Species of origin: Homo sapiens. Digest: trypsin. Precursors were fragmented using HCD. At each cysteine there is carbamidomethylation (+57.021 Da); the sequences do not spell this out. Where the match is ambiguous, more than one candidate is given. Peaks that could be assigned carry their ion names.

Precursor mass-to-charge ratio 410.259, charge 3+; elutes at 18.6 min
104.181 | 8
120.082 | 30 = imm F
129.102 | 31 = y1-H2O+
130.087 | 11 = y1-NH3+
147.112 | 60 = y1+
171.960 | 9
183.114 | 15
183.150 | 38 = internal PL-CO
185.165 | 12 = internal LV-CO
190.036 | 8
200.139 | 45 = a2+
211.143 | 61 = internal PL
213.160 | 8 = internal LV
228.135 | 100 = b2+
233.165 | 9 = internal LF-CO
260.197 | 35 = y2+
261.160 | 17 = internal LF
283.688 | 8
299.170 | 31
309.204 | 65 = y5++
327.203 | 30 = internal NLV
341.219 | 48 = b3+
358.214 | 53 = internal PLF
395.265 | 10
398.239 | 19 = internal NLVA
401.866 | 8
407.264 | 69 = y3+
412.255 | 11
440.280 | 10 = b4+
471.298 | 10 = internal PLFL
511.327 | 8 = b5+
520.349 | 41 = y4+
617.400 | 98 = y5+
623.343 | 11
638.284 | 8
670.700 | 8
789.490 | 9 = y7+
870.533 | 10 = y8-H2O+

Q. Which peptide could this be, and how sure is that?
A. LNLVATPLFLK
ID confidence: very high, 99%
Close rivals: -

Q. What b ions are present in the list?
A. b2, b3, b4 and b5.